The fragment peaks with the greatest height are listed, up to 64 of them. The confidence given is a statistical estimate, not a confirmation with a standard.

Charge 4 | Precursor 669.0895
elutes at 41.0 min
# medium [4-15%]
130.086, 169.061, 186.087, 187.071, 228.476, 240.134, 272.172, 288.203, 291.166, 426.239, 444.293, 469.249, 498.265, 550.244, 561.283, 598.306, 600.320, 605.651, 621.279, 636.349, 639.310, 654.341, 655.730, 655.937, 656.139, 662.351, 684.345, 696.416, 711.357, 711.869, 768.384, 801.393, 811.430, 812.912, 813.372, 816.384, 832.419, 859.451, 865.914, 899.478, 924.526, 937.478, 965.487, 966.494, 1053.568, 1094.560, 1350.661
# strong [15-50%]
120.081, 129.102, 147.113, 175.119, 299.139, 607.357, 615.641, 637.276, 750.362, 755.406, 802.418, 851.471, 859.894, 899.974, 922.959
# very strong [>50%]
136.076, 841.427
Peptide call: FTRVPSGGYSSINNVQDPQKPEPR
P(correct): 0.90
Other contenders: none
PTMs: none | Molecular formula: C116H181N35O38 | Calculated mass: 2672.3307 Da | Error: -0.7 ppm | Share of listed intensity explained: 28% | Backbone bonds with an ion: 10 of 23 | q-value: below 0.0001 | Source protein: Endoplasmic reticulum mannosyl-oligosaccharide 1,2-alpha-mannosidase (MAN1B1, Q9UKM7) | Protein positions: 630-653 | Species: Homo sapiens
Peak labels:
175.119	y1
272.172	y2
498.265	y4
851.471	y7
426.239	y7^2
966.494	y8
1094.560	y9
654.341	y11^2
711.357	y12^2
802.418	b8
965.487	b9
801.393	b22^3
120.081	imm(F)
136.076	imm(Y)

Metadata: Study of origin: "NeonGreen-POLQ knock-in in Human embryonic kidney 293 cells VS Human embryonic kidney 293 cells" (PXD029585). Sample organism: Homo sapiens. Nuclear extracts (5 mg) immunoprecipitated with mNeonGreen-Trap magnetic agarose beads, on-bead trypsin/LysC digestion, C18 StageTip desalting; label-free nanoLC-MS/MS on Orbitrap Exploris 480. The sample: strain: HEK-293T; material: nuclear extract; extract: mNeonGreen-Trap immunoprecipitation. Digestion protease: trypsin. The instrument in this experiment was Orbitrap Exploris 480; ions were fragmented by HCD.